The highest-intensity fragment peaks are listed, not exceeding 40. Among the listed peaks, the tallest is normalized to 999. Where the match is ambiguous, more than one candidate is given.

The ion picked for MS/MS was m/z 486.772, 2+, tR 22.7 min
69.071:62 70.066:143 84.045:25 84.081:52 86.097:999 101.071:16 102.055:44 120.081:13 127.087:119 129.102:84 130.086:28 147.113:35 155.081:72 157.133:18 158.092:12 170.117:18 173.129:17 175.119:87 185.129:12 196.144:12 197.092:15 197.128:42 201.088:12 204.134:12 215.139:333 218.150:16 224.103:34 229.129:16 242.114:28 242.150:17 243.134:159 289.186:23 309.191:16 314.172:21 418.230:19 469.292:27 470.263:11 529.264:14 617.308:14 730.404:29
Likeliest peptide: IEALQEAAK
Confidence: very strong
Modified residues: none
Formula: C42H73N11O15
Theoretical neutral mass: 971.5288 Da
Intensity explained: 72%
Cleavages seen: 6 of 8
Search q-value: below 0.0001
Taxon: Priestia megaterium
Precursor neutral mass: 971.529 Da
Order taken from the database: I1-E2, L4-Q5
Peaks accounted for:
  86.10 L/I immonium
  215.14 a2
  243.13 b2
  129.10 y1-H2O
  84.08 K-NH3 immonium
  102.06 E immonium
  147.11 y1
  730.40 y7
  130.09 y1-NH3
  84.05 E-H2O immonium
  289.19 y3
  314.17 b3
  418.23 y4
  157.13 internal AL-CO
  242.15 internal LQ
  101.07 Q immonium
  218.15 y2
  529.26 y5-NH3
  185.13 internal AL
  201.09 internal EA

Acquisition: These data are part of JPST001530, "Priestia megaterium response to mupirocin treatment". Organism(s): Priestia megaterium NBRC 15308 = ATCC 14581. Sample details: strain: NBRC 15308 (ATCC 14581). Proteins were cut into peptides with trypsin. The instrument in this experiment was Q Exactive.